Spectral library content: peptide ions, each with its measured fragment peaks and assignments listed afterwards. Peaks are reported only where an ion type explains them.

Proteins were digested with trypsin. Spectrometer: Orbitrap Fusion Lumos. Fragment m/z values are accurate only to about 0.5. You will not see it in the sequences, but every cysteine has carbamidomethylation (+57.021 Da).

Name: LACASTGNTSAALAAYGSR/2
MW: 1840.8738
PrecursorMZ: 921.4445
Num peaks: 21
319.19 12 y3
345.19 15 b3
388.29 9 a4
482.27 12 y4
485.37 7 b5-H2O
553.38 17 y5
624.36 28 y6
737.47 23 y7
757.42 8 b8-H2O
808.52 26 y8
879.62 29 y9
912.43 9 parent-H2O 2+
966.53 42 y10
1067.66 52 y11
1181.72 26 y12
1238.70 100 y13
1321.79 12 y14-H2O
1339.75 78 y14
1408.75 18 y15-H2O
1426.77 93 y15
1497.81 51 y16
Certainty: 99%

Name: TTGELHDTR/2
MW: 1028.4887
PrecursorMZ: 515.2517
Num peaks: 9
276.21 37 y2
414.34 33 y7 2+
464.97 59 y8 2+
484.23 21 b5-H2O
506.09 33 parent-H2O 2+
528.39 36 y4
641.39 28 y5
754.36 21 b7
827.43 100 y7
Certainty: 99%